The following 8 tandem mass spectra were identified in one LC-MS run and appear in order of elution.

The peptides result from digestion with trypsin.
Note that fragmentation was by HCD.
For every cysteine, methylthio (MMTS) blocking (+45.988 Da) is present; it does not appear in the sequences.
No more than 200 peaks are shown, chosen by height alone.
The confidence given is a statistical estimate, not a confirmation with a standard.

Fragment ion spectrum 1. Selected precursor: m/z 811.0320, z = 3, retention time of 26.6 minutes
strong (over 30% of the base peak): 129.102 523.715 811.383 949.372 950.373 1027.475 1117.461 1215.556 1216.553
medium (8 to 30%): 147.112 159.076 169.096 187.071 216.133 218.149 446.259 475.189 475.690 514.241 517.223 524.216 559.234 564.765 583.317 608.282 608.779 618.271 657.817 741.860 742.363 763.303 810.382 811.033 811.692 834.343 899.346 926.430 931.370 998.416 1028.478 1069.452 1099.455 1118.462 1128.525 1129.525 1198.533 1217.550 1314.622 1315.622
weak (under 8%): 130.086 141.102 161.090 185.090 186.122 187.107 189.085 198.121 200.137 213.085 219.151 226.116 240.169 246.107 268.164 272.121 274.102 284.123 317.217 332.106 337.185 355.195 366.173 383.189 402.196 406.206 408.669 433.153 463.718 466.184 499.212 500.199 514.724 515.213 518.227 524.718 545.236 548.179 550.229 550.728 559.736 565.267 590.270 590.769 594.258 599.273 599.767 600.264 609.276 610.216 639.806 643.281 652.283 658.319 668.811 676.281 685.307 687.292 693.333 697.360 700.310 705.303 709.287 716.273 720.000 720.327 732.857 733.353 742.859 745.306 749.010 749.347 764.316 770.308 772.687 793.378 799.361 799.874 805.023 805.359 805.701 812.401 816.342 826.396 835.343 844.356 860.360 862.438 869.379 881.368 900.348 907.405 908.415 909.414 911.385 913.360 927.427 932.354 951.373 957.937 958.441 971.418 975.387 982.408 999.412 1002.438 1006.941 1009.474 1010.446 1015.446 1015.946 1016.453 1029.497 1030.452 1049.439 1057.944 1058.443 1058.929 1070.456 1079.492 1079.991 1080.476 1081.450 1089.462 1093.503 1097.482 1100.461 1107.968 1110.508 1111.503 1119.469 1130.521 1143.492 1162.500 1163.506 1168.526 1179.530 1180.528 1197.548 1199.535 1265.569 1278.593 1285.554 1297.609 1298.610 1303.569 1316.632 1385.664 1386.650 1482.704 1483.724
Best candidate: DASKDTSEDPAVSTTDNNHEVAK
Confidence: 0.99
Theoretical neutral mass: 2430.0783 Da | Bond coverage: 22 of 22 | Observed mass: 2430.074 Da | Stretches of unproven order: none
Annotated peaks: 949.372: b9; 1215.556: y11; 1117.461: b11; 1216.553: y11 isotope; 523.715: b10++; 129.102: y1-H2O; 1027.475: y9; 950.373: b9 isotope; 1128.525: y10; 1118.462: b11 isotope; 926.430: y8; 1314.622: y12; 741.860: y14++; 475.189: b9++; 524.216: b10++ isotope; 218.149: y2; 608.282: y11++; 811.033: prec+++; 742.363: y14++ isotope; 559.234: b11++; 216.133: internal SK; 517.223: b5; 147.112: y1; 1129.525: y10 isotope; 608.779: y11++ isotope; 1028.478: y9 isotope; 159.076: a2; 169.096: internal PA; 187.071: b2; 1315.622: y12 isotope; 1217.550: y11 2nd isotope; 834.343: b8; 1099.455: b11-H2O; 564.765: y10++; 618.271: b6; 446.259: y4; 583.317: y5; 657.817: y12++; 514.241: y9++; 475.690: b9++ isotope; 317.217: y3; 1385.664: y13; 927.427: y8 isotope; 1197.548: y11-H2O; 268.164: internal PAV; 559.736: b11++ isotope; 130.086: y1-NH3; 697.360: y6; 1482.704: y14; 141.102: internal PA-CO; 658.319: y12++ isotope; 599.273: y11-H2O++; 284.123: internal DPA; 1015.946: y19++ isotope; 1119.469: b11 2nd isotope; 406.206: y7++; 1015.446: y19++; 951.373: b9 2nd isotope; 749.010: y21+++; 1100.461: b11-H2O isotope; 805.359: prec-NH3+++; 466.184: b9-H2O++; 749.347: y21+++ isotope; 1111.503: y10-NH3; 1057.944: b20++; 550.229: b11-H2O++; 705.303: b7; 274.102: b3; 187.107: internal VS; 600.264: b6-H2O; 599.767: b12-H2O++; 355.195: internal PAVS; 733.353: y14-NH3++; 565.267: y10++ isotope; 732.857: y14-H2O++; 332.106: internal SED; 1010.446: y9-NH3; 907.405: y17++; 835.343: b8 isotope; 652.283: b13++; 433.153: internal DTSE; 1303.569: b13; 1110.508: y10-H2O; 524.718: b10++ 2nd isotope; 189.085: internal TS; 609.276: y11++ 2nd isotope; 550.728: b11-H2O++ isotope; 643.281: b13-H2O++; 402.196: b4; 1079.991: y20++ isotope; 200.137: y2-H2O; 463.718: y8++; 185.090: internal DP-CO; 687.292: b7-H2O; 499.212: b5-H2O; 1016.453: y19++ 2nd isotope; 518.227: b5 isotope; 1009.474: y9-H2O; 742.859: y14++ 2nd isotope; 1285.554: b13-H2O; 1316.632: y12 2nd isotope; 1006.941: y19-NH3++; 198.121: internal SK-H2O; 1089.462: a11; 1058.443: b20++ isotope; 408.669: b8-H2O++; 213.085: internal DP; 161.090: internal TS-CO; 720.000: y20+++; 219.151: y2 isotope; 383.189: internal DPAV; 772.687: y22+++; 1079.492: y20++; 958.441: y18++ isotope; 246.107: a3; 500.199: b5-NH3; 957.937: y18++; 693.333: y13++; 1130.521: y10 2nd isotope; 805.023: prec-H2O+++; 366.173: internal HEV

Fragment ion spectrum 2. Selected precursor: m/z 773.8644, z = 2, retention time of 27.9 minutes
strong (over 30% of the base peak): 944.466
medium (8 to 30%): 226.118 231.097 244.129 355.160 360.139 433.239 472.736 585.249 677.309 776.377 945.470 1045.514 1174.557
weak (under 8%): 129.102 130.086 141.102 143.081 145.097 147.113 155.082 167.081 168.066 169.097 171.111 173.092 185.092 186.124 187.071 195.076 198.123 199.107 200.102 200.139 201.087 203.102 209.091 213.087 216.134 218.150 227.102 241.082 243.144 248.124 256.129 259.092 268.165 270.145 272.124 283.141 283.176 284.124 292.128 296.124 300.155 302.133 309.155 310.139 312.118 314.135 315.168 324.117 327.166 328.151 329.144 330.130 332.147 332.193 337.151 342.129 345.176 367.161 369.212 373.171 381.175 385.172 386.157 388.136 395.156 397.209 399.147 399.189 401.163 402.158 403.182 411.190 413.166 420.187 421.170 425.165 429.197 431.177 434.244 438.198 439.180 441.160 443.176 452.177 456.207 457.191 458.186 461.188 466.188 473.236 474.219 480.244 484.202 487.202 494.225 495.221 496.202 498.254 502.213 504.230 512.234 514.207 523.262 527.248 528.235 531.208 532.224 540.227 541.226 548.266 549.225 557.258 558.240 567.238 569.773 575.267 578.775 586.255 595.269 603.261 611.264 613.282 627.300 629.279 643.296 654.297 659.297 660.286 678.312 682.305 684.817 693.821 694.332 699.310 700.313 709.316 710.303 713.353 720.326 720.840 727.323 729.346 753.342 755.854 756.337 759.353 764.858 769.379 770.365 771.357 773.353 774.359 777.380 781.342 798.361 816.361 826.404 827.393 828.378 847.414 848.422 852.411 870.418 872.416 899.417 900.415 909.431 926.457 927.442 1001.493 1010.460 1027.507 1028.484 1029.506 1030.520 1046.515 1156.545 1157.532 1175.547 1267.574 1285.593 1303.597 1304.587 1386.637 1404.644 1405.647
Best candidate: AATEETPAVEDTNAK
Confidence: 0.99
Theoretical neutral mass: 1545.7158 Da | Bond coverage: 13 of 14 | Observed mass: 1545.714 Da | Stretches of unproven order: none
Annotated peaks: 944.466: y9; 1045.514: y10; 1174.557: y11; 231.097: internal TE; 677.309: y6; 360.139: internal TEE; 355.160: b4-H2O; 244.129: b3; 226.118: b3-H2O; 585.249: b6-H2O; 945.470: y9 isotope; 472.736: y9++; 776.377: y7; 433.239: y4; 548.266: y5; 1303.597: y12; 847.414: y8; 484.202: b5-H2O; 203.102: internal TE-CO; 213.087: internal TE-H2O; 143.081: b2; 342.129: internal TEE-H2O; 373.171: b4; 461.188: internal TEET; 129.102: y1-H2O; 502.213: b5; 603.261: b6; 1156.545: y11-H2O; 926.457: y9-H2O; 431.177: internal ATEE; 927.442: y9-NH3; 259.092: internal EE; 284.124: internal ATE-H2O; 1404.644: y13; 474.219: a5; 199.107: internal TP; 345.176: a4; 764.858: prec-H2O++; 512.234: internal PAVED; 218.150: y2; 332.193: y3; 523.262: y10++; 693.821: y13-H2O++; 1046.515: y10 isotope; 613.282: internal PAVEDT; 1285.593: y12-H2O; 173.092: internal AT; 1027.507: y10-H2O; 397.209: internal PAVE; 147.113: y1; 302.133: internal ATE; 268.165: internal PAV; 169.097: internal PA; 578.775: y11-H2O++; 241.082: internal EE-H2O; 659.297: y6-H2O; 310.139: internal ETP-H2O; 575.267: a6; 1028.484: y10-NH3; 457.191: internal EETP; 155.082: internal AT-H2O; 270.145: internal TPA; 171.111: internal AV; 315.168: y3-NH3; 1157.532: y11-NH3; 369.212: internal TPAV; 729.346: y14-H2O++; 328.151: internal ETP; 852.411: b9-H2O; 678.312: y6 isotope; 643.296: y12-H2O++; 753.342: b8-H2O; 660.286: y6-NH3; 682.305: b7-H2O; 216.134: a3; 130.086: y1-NH3; 771.357: b8; 586.255: b6-H2O isotope; 145.097: internal AT-CO; 1386.637: y13-H2O; 141.102: internal PA-CO; 1405.647: y13 isotope; 759.353: y7-NH3; 848.422: y8 isotope; 777.380: y7 isotope; 870.418: b9; 473.236: y9++ isotope; 434.244: y4 isotope; 200.139: y2-H2O; 300.155: internal AVE; 402.158: internal DTNA; 399.189: internal ETPA

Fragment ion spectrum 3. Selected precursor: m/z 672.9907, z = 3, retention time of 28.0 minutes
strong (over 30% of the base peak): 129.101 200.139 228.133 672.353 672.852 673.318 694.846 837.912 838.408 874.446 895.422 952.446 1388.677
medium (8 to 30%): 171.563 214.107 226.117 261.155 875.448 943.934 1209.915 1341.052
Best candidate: LNDSQAPKAEAQQNNFNK
Confidence: 0.90
Theoretical neutral mass: 2015.9661 Da | Bond coverage: 5 of 17 | Observed mass: 2015.950 Da | Stretches of unproven order: S4-A6, P7-F16, N17-K18
Annotated peaks: 129.101: y1-H2O; 895.422: y16++; 228.133: b2; 952.446: y17++; 1388.677: y12; 200.139: a2; 694.846: y12++; 837.912: y15++; 838.408: y15++ isotope; 261.155: y2; 943.934: y17-NH3++

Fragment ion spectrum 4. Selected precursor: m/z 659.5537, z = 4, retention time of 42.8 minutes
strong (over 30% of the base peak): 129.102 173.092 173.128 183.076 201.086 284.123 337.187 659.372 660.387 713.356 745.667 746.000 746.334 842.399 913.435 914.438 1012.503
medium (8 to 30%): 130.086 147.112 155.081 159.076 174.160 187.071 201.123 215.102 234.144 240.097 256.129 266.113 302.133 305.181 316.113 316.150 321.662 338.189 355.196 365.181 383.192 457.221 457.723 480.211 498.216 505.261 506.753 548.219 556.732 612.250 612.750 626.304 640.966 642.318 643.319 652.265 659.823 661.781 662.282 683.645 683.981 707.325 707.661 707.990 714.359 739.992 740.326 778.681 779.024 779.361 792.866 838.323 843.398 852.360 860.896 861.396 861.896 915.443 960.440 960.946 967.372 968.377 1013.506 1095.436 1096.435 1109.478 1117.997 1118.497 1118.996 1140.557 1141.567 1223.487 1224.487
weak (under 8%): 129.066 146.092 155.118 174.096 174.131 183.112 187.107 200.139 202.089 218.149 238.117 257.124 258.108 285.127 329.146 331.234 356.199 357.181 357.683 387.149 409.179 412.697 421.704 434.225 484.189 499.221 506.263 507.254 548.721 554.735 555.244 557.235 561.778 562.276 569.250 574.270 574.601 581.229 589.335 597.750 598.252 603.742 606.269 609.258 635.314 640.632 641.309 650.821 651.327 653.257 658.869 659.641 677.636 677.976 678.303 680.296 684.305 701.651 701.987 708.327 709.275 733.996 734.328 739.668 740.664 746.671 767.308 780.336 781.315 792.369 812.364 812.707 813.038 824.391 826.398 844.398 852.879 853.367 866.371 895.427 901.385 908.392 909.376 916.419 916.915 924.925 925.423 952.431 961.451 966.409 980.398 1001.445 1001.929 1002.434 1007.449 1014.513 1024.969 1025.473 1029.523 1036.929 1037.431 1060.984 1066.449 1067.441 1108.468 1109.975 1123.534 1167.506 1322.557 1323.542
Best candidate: EATVDAEAQHDAEQQVAEAHAEASK
Confidence: 0.99
Theoretical neutral mass: 2634.1794 Da | Bond coverage: 20 of 24 | Observed mass: 2634.186 Da | Stretches of unproven order: E1-A2, D11-Q14
Annotated peaks: 913.435: y9; 746.000: y21+++ isotope; 173.128: internal TV-CO; 173.092: a2; 745.667: y21+++; 914.438: y9 isotope; 201.086: b2; 284.123: b3-H2O; 1012.503: y10; 129.102: y1-H2O; 842.399: y8; 746.334: y21+++ 2nd isotope; 713.356: y7; 183.076: b2-H2O; 642.318: y6; 457.221: y9++; 860.896: y16++; 861.396: y16++ isotope; 1013.506: y10 isotope; 1118.497: y21++ isotope; 707.661: y20+++ isotope; 707.325: y20+++; 201.123: internal TV; 505.261: y5; 302.133: b3; 843.398: y8 isotope; 316.150: internal TVD; 383.192: b4-H2O; 316.113: internal DAE; 147.112: y1; 187.071: internal DA; 707.990: y20+++ 2nd isotope; 1117.997: y21++; 714.359: y7 isotope; 234.144: y2; 683.981: y19+++ isotope; 159.076: internal AS; 215.102: internal VD; 457.723: y9++ isotope; 305.181: y3; 915.443: y9 2nd isotope; 1118.996: y21++ 2nd isotope; 498.216: b5-H2O; 1140.557: y11; 960.946: y18++ isotope; 643.319: y6 isotope; 640.966: y18+++ isotope; 626.304: y12-NH3++; 130.086: y1-NH3; 960.440: y18++; 1109.478: y21-NH3++; 683.645: y19+++; 506.753: y10++; 861.896: y16++ 2nd isotope; 792.866: y15++ isotope; 321.662: y6++; 1141.567: y11 isotope; 240.097: internal EQ-H2O; 434.225: y4; 792.369: y15++; 916.419: y17-NH3++; 562.276: y11-NH3++; 357.181: y7++; 507.254: y10++ isotope; 257.124: internal QQ; 1025.473: y19++ isotope; 1123.534: y11-NH3; 708.327: y20+++ 3rd isotope; 812.364: y23+++; 640.632: y18+++; 387.149: internal DAEA; 421.704: y8++; 574.601: y16+++ isotope; 961.451: y18++ 2nd isotope; 174.096: a2 isotope; 174.131: internal TV-CO isotope; 329.146: internal EAQ; 569.250: b6-H2O; 1109.975: y21-NH3++ isotope; 409.179: internal AEAH; 895.427: y9-H2O; 1014.513: y10 2nd isotope; 499.221: b5-H2O isotope; 746.671: y21+++ 3rd isotope; 183.112: internal TV-H2O; 506.263: y5 isotope; 844.398: y8 2nd isotope; 258.108: internal EQ; 824.391: y8-H2O; 1024.969: y19++; 852.879: b16-H2O++; 187.107: internal VD-CO; 357.683: y7++ isotope; 924.925: y17++; 561.778: y11-H2O++; 285.127: b3-H2O isotope; 925.423: y17++ isotope; 916.915: y17-NH3++ isotope; 574.270: y16+++; 412.697: y8-H2O++; 202.089: b2 isotope

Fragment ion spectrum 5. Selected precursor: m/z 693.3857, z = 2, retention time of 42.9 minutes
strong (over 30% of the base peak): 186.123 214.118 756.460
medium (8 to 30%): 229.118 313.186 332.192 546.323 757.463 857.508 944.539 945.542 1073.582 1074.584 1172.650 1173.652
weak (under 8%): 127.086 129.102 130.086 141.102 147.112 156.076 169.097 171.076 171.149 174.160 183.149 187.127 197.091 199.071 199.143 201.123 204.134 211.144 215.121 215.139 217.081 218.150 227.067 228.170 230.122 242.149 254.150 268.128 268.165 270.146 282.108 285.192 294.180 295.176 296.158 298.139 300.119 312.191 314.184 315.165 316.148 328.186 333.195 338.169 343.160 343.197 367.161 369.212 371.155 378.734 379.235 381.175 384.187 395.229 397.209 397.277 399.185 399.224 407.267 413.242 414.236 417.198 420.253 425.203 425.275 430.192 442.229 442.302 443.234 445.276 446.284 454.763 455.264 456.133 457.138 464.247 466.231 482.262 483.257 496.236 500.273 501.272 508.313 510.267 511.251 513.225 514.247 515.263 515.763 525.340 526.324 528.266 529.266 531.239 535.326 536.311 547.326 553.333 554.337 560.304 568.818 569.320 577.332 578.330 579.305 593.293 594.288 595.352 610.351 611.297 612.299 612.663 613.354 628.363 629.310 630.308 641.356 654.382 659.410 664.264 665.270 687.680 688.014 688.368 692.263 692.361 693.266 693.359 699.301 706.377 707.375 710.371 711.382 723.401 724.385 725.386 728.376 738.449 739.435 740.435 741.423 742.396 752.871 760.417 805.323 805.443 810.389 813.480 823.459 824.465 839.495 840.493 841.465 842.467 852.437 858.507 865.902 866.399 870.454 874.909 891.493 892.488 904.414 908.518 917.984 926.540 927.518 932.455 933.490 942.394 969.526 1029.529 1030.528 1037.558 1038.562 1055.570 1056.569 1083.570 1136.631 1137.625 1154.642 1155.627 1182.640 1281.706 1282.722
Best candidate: NVVESTPITIQGK
Confidence: 0.99
Theoretical neutral mass: 1384.7562 Da | Bond coverage: 11 of 12 | Observed mass: 1384.757 Da | Stretches of unproven order: N1-V2
Annotated peaks: 186.123: a2; 214.118: b2; 756.460: y7; 1172.650: y11; 1073.582: y10; 944.539: y9; 313.186: b3; 1173.652: y11 isotope; 546.323: y5; 332.192: y3; 757.463: y7 isotope; 1074.584: y10 isotope; 229.118: internal VE; 945.542: y9 isotope; 857.508: y8; 445.276: y4; 204.134: y2; 442.229: b4; 201.123: internal VE-CO; 314.184: y3-H2O; 553.333: internal PITIQ; 187.127: a2 isotope; 312.191: internal TPI; 315.165: y3-NH3; 1055.570: y10-H2O; 129.102: y1-H2O; 215.121: b2 isotope; 294.180: internal TPI-H2O; 858.507: y8 isotope; 378.734: y7++; 547.326: y5 isotope; 425.275: internal PITI; 296.158: b3-NH3; 147.112: y1; 316.148: internal VES; 1056.569: y10-H2O isotope; 298.139: internal VES-H2O; 612.299: b6-H2O; 199.143: internal VV; 295.176: b3-H2O; 171.149: internal VV-CO; 183.149: internal PI-CO; 511.251: b5-H2O; 285.192: a3; 659.410: y6; 1037.558: b10-NH3; 333.195: y3 isotope; 1155.627: y11-NH3; 1154.642: y11-H2O; 343.197: internal TIQ; 739.435: y7-NH3; 211.144: internal PI; 839.495: y8-H2O; 414.236: a4; 554.337: internal PITIQ isotope; 610.351: internal PITIQG; 425.203: b4-NH3; 420.253: y8-H2O++; 130.086: y1-NH3; 738.449: y7-H2O; 1182.640: b11; 328.186: internal VVE; 379.235: y7++ isotope; 242.149: internal IQ; 529.266: b5; 417.198: internal VEST; 215.139: internal IT; 199.071: internal ES-H2O; 840.493: y8-H2O isotope; 927.518: y9-NH3; 443.234: b4 isotope; 230.122: internal VE isotope; 740.435: y7-NH3 isotope; 197.091: b2-NH3; 217.081: internal ES; 1038.562: b10-NH3 isotope; 399.224: internal STPI

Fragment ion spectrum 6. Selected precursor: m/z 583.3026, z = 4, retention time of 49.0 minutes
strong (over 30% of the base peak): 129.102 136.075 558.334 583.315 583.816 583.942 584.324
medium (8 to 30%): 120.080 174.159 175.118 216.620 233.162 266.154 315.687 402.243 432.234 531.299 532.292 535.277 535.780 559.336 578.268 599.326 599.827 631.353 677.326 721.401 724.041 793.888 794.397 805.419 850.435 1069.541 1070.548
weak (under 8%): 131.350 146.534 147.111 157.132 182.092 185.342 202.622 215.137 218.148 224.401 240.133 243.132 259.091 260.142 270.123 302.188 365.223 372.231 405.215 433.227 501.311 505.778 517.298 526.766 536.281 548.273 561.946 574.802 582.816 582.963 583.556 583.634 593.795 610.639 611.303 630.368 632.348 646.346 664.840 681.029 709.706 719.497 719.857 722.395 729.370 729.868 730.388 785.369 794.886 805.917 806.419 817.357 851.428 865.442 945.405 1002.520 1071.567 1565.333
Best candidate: [Gln->pyro-Glu]-QAIHVVIEEMKPNHYGVAGVR
Confidence: 0.90
Theoretical neutral mass: 2329.2001 Da | Bond coverage: 13 of 20 | Observed mass: 2329.181 Da | Stretches of unproven order: Q1-H4, P12-H14, A18-V20
Annotated peaks: 558.334: y6; 136.075: immonium Y; 559.336: y6 isotope; 721.401: y7; 631.353: b6; 1069.541: y10; 535.277: y10++; 532.292: b5; 1070.548: y10 isotope; 805.419: b14++; 850.435: y15++; 793.888: y14++; 402.243: y4; 599.326: y11++; 535.780: y10++ isotope; 599.827: y11++ isotope; 175.118: y1; 433.227: b4; 1002.520: b9; 729.370: y13++; 526.766: y10-NH3++; 729.868: y13++ isotope; 610.639: b16+++; 806.419: b14++ 2nd isotope; 536.281: y10++ 2nd isotope; 664.840: y12++; 501.311: y5; 805.917: b14++ isotope; 785.369: y14-NH3++

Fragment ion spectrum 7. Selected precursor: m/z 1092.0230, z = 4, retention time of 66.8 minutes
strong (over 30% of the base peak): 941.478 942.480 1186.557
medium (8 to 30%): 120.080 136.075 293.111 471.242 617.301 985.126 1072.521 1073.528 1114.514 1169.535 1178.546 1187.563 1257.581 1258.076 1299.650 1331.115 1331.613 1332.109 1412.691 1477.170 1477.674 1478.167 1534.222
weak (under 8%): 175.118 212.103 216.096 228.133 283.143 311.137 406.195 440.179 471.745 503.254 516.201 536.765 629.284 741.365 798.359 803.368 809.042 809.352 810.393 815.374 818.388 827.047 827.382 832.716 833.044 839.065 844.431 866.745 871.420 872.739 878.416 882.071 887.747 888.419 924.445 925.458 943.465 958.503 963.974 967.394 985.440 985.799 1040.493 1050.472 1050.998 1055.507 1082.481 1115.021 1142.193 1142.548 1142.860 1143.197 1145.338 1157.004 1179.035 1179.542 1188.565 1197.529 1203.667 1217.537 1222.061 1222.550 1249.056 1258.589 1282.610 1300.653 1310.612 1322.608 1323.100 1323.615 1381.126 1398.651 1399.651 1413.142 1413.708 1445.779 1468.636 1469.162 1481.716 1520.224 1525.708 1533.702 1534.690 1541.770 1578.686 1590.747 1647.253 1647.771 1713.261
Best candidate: LNDSQAPKADAQQNNFNKDQQSAFYEILNMPNLNEAQR
Confidence: 0.99
Theoretical neutral mass: 4364.0516 Da | Bond coverage: 21 of 37 | Observed mass: 4364.063 Da | Stretches of unproven order: L1-N2, D3-A6, P7-D10, A11-N14, F16-D19, N32-L33, E35-Q37
Annotated peaks: 941.478: y8; 1186.557: y10; 942.480: y8 isotope; 1477.674: b26++ isotope; 1477.170: b26++; 1072.521: y9; 1257.581: b23++; 1331.613: b24++ isotope; 1331.115: b24++; 1478.167: b26++ 2nd isotope; 1299.650: y11; 136.075: immonium Y; 471.242: y8++; 1187.563: y10 isotope; 1258.076: b23++ isotope; 293.111: internal YE; 1114.514: b20++; 1073.528: y9 isotope; 617.301: y5; 1178.546: b21++; 1332.109: b24++ 2nd isotope; 120.080: immonium F; 1169.535: y10-NH3; 985.126: b26+++; 629.284: b6; 440.179: internal FYE; 471.745: y8++ isotope; 1300.653: y11 isotope; 1322.608: b24-NH3++; 175.118: y1; 844.431: y7; 1258.589: b23++ 2nd isotope; 1541.770: y13; 1282.610: y11-NH3; 1249.056: b23-NH3++; 1647.253: b29++; 924.445: y8-NH3; 1468.636: b26-NH3++; 1142.193: b30+++; 1533.702: b27++; 1040.493: b10; 1222.061: b22++; 212.103: internal PN; 887.747: b24+++; 1323.100: b24-NH3++ isotope; 228.133: b2; 1188.565: y10 2nd isotope; 1115.021: b20++ isotope; 503.254: y4; 283.143: internal FY-CO; 406.195: internal YEI; 311.137: internal FY; 1578.686: b15-NH3; 1050.472: b19++; 1481.716: b14; 798.359: b15++; 536.765: y9++; 1055.507: y9-NH3; 741.365: b14++; 216.096: internal SQ

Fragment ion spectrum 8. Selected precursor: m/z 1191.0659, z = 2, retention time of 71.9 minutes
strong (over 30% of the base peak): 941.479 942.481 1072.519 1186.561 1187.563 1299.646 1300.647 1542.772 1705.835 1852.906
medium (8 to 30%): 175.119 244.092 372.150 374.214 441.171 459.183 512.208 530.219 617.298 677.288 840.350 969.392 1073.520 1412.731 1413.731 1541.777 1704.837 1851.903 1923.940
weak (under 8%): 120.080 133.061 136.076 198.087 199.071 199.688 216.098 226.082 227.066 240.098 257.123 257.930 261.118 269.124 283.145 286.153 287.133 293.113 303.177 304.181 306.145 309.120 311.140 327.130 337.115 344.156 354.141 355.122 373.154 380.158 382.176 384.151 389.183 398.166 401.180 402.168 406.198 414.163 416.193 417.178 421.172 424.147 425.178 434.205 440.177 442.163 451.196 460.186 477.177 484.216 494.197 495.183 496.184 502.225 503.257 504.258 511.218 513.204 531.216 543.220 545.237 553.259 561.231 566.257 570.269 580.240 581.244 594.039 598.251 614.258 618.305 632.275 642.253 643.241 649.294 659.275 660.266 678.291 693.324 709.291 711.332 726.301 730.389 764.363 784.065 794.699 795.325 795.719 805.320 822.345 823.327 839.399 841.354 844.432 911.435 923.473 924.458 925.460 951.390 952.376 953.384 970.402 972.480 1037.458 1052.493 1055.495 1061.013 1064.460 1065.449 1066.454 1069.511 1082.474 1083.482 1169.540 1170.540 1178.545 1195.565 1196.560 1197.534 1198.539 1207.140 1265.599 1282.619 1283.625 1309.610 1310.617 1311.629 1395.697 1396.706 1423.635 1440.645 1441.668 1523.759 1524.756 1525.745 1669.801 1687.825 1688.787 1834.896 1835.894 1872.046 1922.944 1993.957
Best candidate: DQQSAFYEILNMPNLNEAQR
Confidence: 0.99
Theoretical neutral mass: 2380.1118 Da | Bond coverage: 18 of 19 | Observed mass: 2380.117 Da | Stretches of unproven order: D1-Q2
Annotated peaks: 941.479: y8; 1186.561: y10; 942.481: y8 isotope; 1299.646: y11; 1705.835: y14 isotope; 1300.647: y11 isotope; 1187.563: y10 isotope; 1542.772: y13 isotope; 1072.519: y9; 1413.731: y12 isotope; 1704.837: y14; 1412.731: y12; 512.208: b5-H2O; 1541.777: y13; 244.092: b2; 1073.520: y9 isotope; 372.150: b3; 1851.903: y15; 677.288: b6; 441.171: b4-H2O; 459.183: b4; 617.298: y5; 530.219: b5; 374.214: y3; 969.392: b8; 175.119: y1; 840.350: b7; 1082.474: b9; 303.177: y2; 355.122: b3-NH3; 503.257: y4; 1524.756: y13-NH3; 1440.645: b12; 216.098: a2; 924.458: y8-NH3; 659.275: b6-H2O; 970.402: b8 isotope; 1083.482: b9 isotope; 660.266: b6-NH3; 1922.944: y16; 822.345: b7-H2O; 269.124: internal QSA-H2O; 1282.619: y11-NH3; 678.291: b6 isotope; 951.390: b8-H2O; 730.389: y6; 952.376: b8-NH3; 257.123: internal QQ; 1169.540: y10-NH3; 823.327: b7-NH3; 1283.625: y11-NH3 isotope; 293.113: internal YE; 120.080: immonium F; 844.432: y7; 434.205: internal QSAF; 511.218: internal AFYE; 287.133: internal QSA; 841.354: b7 isotope; 306.145: internal SAF; 373.154: b3 isotope; 649.294: a6; 227.066: b2-NH3; 1395.697: y12-NH3; 618.305: y5 isotope; 925.460: y8-NH3 isotope; 1396.706: y12-NH3 isotope; 344.156: a3; 1170.540: y10-NH3 isotope; 406.198: internal YEI; 923.473: y8-H2O; 1064.460: b9-H2O; 1309.610: b11; 953.384: b8-NH3 isotope; 1066.454: b9-NH3 isotope; 354.141: b3-H2O; 1523.759: y13-H2O; 502.225: a5; 311.140: internal FY; 136.076: immonium Y; 1195.565: b10; 460.186: b4 isotope; 1196.560: b10 isotope; 1065.449: b9-NH3; 226.082: b2-H2O; 382.176: internal AFY; 1055.495: y9-NH3; 1178.545: b10-NH3; 1061.013: y18-NH3++; 504.258: y4 isotope; 283.145: internal FY-CO; 1069.511: y18++; 304.181: y2 isotope; 286.153: y2-NH3